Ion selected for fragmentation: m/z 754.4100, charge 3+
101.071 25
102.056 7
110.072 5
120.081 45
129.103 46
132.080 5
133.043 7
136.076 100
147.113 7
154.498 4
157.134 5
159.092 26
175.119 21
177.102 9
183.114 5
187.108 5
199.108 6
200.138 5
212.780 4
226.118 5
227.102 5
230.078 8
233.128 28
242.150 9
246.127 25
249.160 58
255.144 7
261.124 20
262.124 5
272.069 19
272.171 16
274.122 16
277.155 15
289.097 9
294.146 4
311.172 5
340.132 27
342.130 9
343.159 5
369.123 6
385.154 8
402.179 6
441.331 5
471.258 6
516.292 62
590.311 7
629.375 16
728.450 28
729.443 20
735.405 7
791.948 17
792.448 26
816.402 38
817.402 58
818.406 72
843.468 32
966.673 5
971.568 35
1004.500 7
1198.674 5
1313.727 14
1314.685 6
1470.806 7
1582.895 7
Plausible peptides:
1. YLQC[Carbamidomethyl]ILGVDNIKDVIPFPR as its M+1 isotope | 0.90
Modified residues: carbamidomethylation on C4; Molecular formula: C104H166N26O28S; Explained intensity: 55%; Cleavages seen: 12 of 18; Residues whose order the peaks leave open: Y1-L2, Q3-I5, G7-V8, N10-I11, P16-F17
Peak annotations: imm Q at 101.071, imm F at 120.081, imm C(cam) at 133.043, imm Y at 136.076, y1 at 175.119, internal DN at 230.078, internal LQ at 242.150, internal C[Carbamidomethyl]I-CO at 246.127, a2 at 249.160, y2-NH3 at 255.144, y2 at 272.171, internal C[Carbamidomethyl]I at 274.122, b2 at 277.155, internal QC[Carbamidomethyl] at 289.097, internal DNI at 343.159, internal LQC[Carbamidomethyl] at 402.179, internal DNIK at 471.258, y4 at 516.292, y5 at 629.375, y6 at 728.450, y13++ at 735.405, y14++ at 791.948, y14++ iso1 at 792.448, y7 at 843.468, y8 at 971.568, y10 at 1198.674, y11 at 1313.727, y14 at 1582.895

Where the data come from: Sample from Homo sapiens. Sample conditions: material: peripheral blood mononuclear cells; treatment: untreated control; extract: nuclear proteins; method: Q Exactive LC-MS/MS. enzyme=trypsin. How were the ions fragmented? By HCD.